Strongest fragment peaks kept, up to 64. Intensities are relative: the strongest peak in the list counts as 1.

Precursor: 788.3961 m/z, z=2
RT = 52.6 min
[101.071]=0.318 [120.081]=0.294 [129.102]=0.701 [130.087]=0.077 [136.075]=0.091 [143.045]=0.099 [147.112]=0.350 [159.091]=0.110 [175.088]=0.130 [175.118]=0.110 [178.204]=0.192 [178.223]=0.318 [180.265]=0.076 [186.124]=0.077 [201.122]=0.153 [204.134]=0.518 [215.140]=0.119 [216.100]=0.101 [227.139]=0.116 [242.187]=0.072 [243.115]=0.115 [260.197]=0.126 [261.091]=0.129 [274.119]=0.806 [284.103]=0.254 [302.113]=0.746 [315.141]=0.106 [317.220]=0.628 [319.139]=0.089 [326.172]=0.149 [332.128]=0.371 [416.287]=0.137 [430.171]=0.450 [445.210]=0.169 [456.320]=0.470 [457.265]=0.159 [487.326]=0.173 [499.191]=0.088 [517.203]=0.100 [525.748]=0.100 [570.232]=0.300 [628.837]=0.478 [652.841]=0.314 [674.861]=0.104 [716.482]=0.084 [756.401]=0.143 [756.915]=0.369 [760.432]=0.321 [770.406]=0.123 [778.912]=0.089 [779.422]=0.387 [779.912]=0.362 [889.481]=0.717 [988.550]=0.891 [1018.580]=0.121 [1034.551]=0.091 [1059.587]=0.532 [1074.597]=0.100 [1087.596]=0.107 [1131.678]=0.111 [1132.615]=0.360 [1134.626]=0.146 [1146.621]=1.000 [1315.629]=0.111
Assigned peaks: 147.11 [y1], 204.13 [y2], 317.22 [y3], 416.29 [y4], 487.33 [y5], 760.43 [y7], 889.48 [y8], 988.55 [y9], 1059.59 [y10], 1146.62 [y11], 302.11 [b2], 430.17 [b3], 517.20 [b4], 129.10 [y1-H2O], 130.09 [y1-NH3], 186.12 [y2-H2O], 628.84 [y12-H2O++], 284.10 [b2-H2O], 499.19 [b4-H2O], 570.23 [b5-H2O], 274.12 [a2], 216.10 [int(QS)], 315.14 [int(WQ)], 101.07 [immonium Q], 159.09 [immonium W]
Proposed sequence: DWQSAVEC[Carbamidomethyl]IAVLGK [99%]
PTMs: carbamidomethylation on C8
Elemental formula: C69H110N18O22S
Monoisotopic mass: 1574.7763 Da
Bond coverage: 11 of 13
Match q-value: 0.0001
Measured neutral mass: 1574.778 Da
Order not fixed by the main ion series: D1-W2, C8-I9

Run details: The sample: run type: standard; material: synthetic tryptic peptide pool. Spectra were acquired by HCD fragmentation; the instrument was Orbitrap Fusion ETD. The peptides are synthetic standards.